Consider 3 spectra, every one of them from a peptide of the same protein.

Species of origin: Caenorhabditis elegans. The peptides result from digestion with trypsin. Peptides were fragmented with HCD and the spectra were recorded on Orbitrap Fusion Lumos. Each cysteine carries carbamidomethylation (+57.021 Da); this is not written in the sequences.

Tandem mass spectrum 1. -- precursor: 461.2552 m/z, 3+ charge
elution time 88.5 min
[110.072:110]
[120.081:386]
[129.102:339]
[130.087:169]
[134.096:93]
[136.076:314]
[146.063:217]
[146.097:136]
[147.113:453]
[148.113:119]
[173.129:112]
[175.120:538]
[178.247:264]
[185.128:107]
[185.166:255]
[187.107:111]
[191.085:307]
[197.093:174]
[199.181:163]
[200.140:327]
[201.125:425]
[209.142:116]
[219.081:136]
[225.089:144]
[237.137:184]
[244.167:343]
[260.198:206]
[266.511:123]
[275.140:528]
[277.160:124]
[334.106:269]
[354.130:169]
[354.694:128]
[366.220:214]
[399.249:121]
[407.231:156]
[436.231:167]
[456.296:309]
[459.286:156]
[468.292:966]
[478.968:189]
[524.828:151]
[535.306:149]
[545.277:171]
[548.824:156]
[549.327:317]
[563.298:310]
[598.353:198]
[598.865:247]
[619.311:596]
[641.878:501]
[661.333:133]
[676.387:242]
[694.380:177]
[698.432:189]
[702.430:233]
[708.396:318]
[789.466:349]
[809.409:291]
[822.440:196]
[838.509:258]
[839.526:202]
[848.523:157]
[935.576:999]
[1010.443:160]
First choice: MSDIPTQHVLLK - 99%
Matched peaks: 110.072 -> Imm-H | 129.102 -> y1-H2O | 130.087 -> y1-NH3 | 147.113 -> y1 | 191.085 -> a2 | 219.081 -> b2 | 260.198 -> y2 | 334.106 -> b3 | 459.286 -> y8-H2O++ | 468.292 -> y8++ | 524.828 -> y9++ | 563.298 -> int. PTQHV | 838.509 -> y7 | 935.576 -> y8

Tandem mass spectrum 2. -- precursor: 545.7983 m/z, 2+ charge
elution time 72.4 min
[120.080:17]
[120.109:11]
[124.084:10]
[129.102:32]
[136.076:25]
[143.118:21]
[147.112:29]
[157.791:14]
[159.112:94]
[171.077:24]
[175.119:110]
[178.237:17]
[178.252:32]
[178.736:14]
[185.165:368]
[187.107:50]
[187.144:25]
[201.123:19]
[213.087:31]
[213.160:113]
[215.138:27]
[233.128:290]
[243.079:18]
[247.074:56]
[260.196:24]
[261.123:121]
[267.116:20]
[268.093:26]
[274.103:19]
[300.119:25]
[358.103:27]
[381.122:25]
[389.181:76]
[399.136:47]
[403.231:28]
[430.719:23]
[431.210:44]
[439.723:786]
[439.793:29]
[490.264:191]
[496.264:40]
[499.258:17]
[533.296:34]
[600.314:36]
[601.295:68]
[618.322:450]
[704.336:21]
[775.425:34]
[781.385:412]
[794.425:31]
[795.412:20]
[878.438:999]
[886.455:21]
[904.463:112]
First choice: VLPYQSIDR - 99%
Matched peaks: 136.076 -> Imm-Y | 175.119 -> y1 | 185.165 -> a2 | 201.123 -> int. SI | 213.160 -> b2 | 233.128 -> int. PY-CO | 261.123 -> int. PY | 389.181 -> int. PYQ | 403.231 -> y3 | 430.719 -> y7-H2O++ | 431.210 -> y7-NH3++ | 439.723 -> y7++ | 490.264 -> y4 | 496.264 -> y8++ | 600.314 -> y5-H2O | 601.295 -> y5-NH3 | 618.322 -> y5 | 781.385 -> y6 | 878.438 -> y7

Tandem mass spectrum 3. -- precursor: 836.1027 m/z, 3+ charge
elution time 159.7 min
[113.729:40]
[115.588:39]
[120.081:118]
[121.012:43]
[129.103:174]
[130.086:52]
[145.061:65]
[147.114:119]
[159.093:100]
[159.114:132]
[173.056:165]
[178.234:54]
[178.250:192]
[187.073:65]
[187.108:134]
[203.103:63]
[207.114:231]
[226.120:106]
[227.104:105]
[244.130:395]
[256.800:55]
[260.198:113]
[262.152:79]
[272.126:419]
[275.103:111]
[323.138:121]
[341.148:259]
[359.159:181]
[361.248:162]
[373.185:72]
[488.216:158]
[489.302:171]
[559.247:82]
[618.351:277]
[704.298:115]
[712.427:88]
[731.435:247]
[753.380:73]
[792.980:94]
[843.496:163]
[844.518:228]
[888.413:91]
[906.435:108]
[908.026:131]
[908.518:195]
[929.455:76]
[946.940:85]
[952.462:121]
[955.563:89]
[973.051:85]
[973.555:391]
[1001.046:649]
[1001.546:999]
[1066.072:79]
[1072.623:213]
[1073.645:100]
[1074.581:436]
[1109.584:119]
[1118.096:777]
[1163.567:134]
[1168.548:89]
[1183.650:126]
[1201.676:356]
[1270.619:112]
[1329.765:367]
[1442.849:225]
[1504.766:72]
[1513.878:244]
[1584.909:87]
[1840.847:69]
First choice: DGVSFGEETAALKEVEIIEQTIK - 99%
Matched peaks: 120.081 -> Imm-F | 129.103 -> y1-H2O | 130.086 -> y1-NH3 | 145.061 -> a2 | 147.114 -> y1 | 159.114 -> int. VS-CO | 173.056 -> b2 | 187.073 -> int. GE | 187.108 -> int. VS | 244.130 -> a3 | 260.198 -> y2 | 272.126 -> b3 | 341.148 -> b4-H2O | 359.159 -> b4 | 361.248 -> y3 | 488.216 -> b5-H2O | 489.302 -> y4 | 618.351 -> y5 | 731.435 -> y6 | 843.496 -> y15++ | 844.518 -> y7 | 908.026 -> y16++ | 955.563 -> y8-H2O | 973.555 -> y8 | 1001.046 -> y18++ | 1001.546 -> y18++ isotope | 1066.072 -> y19-NH3++ | 1072.623 -> y9 | 1074.581 -> y19++ | 1109.584 -> y20-NH3++ | 1118.096 -> y20++ | 1183.650 -> y10-H2O | 1201.676 -> y10 | 1329.765 -> y11 | 1442.849 -> y12 | 1513.878 -> y13 | 1584.909 -> y14

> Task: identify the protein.
Piwi domain-containing protein (csr-1, H2KZD5).

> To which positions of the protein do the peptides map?
VLPYQSIDR (496-504), MSDIPTQHVLLK (696-707), DGVSFGEETAALKEVEIIEQTIK (844-866).

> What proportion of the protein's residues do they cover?
4%, that is 44 of 1030 residues.